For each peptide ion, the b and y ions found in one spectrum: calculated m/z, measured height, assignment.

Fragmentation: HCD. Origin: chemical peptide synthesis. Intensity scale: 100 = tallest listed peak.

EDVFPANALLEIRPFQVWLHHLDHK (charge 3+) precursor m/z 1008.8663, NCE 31
147.113	6	y1
245.077	100	b2
284.172	31	y2
344.145	76	b3
399.199	10	y3
450.246	3	y7^2+
491.214	5	b4
512.283	8	y4
649.342	18	y5
659.304	2	b6
786.401	13	y6
899.485	6	y7
913.502	8	y14^2+
970.517	3	b17^2+
978.024	10	y15^2+
1034.566	15	y16^2+
1085.564	6	y8
1091.108	10	y17^2+
1126.626	57	y18^2+
1183.648	12	y19^2+
1184.632	22	y9
1219.166	8	y20^2+
1267.693	44	y21^2+
1341.227	4	y22^2+
1556.812	3	y12

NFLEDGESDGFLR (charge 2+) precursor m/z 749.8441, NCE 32
175.119	16	y1
262.119	78	b2
288.203	7	y2
375.203	65	b3
435.271	3	y3
492.293	61	y4
504.245	3	b4
607.320	9	y5
619.272	2	b5
619.288	2	y11^2+
694.352	39	y6
823.394	11	y7
880.416	73	y8
995.443	82	y9
1124.485	100	y10
1237.570	72	y11

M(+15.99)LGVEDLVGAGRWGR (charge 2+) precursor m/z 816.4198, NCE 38
175.119	77	y1
261.127	22	b2
318.148	16	b3
417.217	18	b4
418.220	16	y3
486.280	100	y9^2+
543.794	22	y10^2+
686.360	18	y13^2+
702.379	11	y6
742.902	14	y14^2+
759.401	16	y7
930.460	12	b9
971.553	11	y9
1215.623	12	y11